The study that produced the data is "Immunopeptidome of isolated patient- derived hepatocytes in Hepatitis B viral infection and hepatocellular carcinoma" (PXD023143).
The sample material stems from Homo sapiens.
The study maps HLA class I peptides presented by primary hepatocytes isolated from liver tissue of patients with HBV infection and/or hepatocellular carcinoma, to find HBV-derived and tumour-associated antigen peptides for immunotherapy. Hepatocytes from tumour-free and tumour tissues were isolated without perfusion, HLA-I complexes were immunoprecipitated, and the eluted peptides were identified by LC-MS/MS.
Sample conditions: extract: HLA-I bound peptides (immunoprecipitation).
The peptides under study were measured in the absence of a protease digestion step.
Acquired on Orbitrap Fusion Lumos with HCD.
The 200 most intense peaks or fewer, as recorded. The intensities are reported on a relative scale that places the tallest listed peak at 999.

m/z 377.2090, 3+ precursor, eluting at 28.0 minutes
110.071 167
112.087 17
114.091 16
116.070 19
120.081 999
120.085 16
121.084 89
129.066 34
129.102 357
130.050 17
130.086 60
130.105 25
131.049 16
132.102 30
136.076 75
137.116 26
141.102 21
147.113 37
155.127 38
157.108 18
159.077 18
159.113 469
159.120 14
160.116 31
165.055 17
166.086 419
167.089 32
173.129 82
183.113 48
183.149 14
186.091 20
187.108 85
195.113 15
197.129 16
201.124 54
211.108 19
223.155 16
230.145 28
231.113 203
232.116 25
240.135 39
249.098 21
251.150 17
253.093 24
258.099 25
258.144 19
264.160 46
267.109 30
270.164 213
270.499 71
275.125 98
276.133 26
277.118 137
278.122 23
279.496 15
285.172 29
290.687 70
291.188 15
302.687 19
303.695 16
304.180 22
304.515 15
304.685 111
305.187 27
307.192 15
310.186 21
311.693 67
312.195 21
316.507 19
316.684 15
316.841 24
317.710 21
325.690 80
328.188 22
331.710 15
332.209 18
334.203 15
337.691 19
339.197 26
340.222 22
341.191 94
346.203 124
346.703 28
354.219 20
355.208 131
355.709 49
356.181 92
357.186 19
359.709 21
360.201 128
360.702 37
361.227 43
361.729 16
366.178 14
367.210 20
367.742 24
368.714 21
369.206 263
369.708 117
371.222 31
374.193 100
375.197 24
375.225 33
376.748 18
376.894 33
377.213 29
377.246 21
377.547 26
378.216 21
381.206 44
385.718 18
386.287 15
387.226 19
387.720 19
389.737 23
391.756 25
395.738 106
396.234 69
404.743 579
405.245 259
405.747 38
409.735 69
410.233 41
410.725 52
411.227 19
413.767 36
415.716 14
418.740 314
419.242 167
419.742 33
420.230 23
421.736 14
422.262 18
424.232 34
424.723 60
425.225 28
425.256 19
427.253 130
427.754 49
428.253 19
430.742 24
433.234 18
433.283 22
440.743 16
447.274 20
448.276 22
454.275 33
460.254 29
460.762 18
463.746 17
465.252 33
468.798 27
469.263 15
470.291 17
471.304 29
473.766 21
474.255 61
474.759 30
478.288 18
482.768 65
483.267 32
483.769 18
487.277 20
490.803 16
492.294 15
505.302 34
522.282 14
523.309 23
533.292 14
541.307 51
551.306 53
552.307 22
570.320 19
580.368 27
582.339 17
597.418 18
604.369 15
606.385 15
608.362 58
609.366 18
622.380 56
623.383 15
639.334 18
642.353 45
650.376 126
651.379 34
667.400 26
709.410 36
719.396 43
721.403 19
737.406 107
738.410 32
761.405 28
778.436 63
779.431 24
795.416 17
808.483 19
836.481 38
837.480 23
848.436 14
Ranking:
- SVKRHEVQF | very strong, 99%
Modifications: none
Monoisotopic mass: 1128.6040 Da
Bonds covered: 6 of 8
From protein: Tectonic-3 (TCTN3, Q6NUS6)
Residues: 414-422
Observed mass: 1128.605 Da
Order not fixed by the main ion series: S1-V2, K3-R4
Fragment matches: Imm-H 110.071 | Imm-R-NH3 112.087 | Imm-F 120.081 | Imm-F 13C 121.084 | a(2) 159.113 | a(2) 13C 160.116 | y(1) 166.086 | y(1) 13C 167.089 | b(2) 187.108 | internal HE-H2O 249.098 | internal HE 267.109 | y(2)-H2O 276.133 | y(2)-NH3 277.118 | y(2)-NH3 13C 278.122 | b(5) 2+ 304.685 | b(5) 2+ 13C 305.187 | b(6)-H2O 2+ 360.201 | b(6)-H2O 2+ 13C 360.702 | internal HEV 366.178 | b(6) 2+ 369.206 | b(6) 2+ 13C 369.708 | b(7)-H2O 2+ 409.735 | b(7)-H2O 2+ 13C 410.233 | b(7) 2+ 418.740 | b(7) 2+ 13C 419.242 | b(7) 2+ 13C2 419.742 | internal KRH 422.262 | b(4)-NH3 454.275 | y(7)-NH3 2+ 463.746 | b(4) 471.304 | b(8)-H2O 2+ 473.766 | b(8)-NH3 2+ 474.255 | b(8)-NH3 2+ 13C 474.759 | b(8) 2+ 482.768 | b(8) 2+ 13C 483.267 | b(8) 2+ 13C2 483.769 | internal RHEV 522.282 | internal KRHE 551.306 | internal KRHE 13C 552.307 | a(5) 580.368 | b(5) 608.362 | b(5) 13C 609.366 | a(6) 709.410 | b(6)-H2O 719.396 | b(6) 737.406 | b(6) 13C 738.410 | a(7) 808.483 | b(7) 836.481 | b(7) 13C 837.480